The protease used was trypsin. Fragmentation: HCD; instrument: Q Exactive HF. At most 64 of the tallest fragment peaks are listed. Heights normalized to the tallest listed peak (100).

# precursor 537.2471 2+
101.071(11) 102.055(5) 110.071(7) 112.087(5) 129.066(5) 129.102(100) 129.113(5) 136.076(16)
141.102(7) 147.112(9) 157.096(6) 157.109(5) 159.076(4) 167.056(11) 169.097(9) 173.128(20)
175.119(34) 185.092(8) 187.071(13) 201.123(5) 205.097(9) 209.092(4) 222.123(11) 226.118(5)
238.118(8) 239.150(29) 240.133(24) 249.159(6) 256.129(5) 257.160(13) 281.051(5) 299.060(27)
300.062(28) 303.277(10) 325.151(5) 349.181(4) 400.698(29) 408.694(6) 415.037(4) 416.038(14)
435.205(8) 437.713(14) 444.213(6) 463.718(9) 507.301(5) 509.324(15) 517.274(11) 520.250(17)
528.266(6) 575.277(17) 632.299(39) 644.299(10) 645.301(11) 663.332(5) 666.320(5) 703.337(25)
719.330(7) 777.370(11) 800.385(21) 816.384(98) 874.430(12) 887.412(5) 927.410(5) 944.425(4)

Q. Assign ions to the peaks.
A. [(175.12, "y1"), (349.18, "y3"), (575.28, "y5"), (632.30, "y6"), (703.34, "y7"), (800.39, "y8"), (400.70, "y8++"), (887.41, "y9"), (444.21, "y9++"), (187.07, "b2"), (157.11, "y1-H2O"), (435.21, "y9-H2O++"), (159.08, "a2"), (226.12, "int PAG"), (238.12, "int SPA-H2O"), (256.13, "int SPA"), (102.06, "E immonium"), (112.09, "R-NH3 immonium"), (129.11, "R immonium")]

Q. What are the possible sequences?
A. ADSPAGPESSR
Reliability: very high

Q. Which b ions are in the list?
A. b2.

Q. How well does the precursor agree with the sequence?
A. Theoretical m/z 537.2465; mass error +1.1 ppm.

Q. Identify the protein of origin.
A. Centrosomal protein of 170 kDa protein B (CEP170B, Q9Y4F5), residues 709 to 719.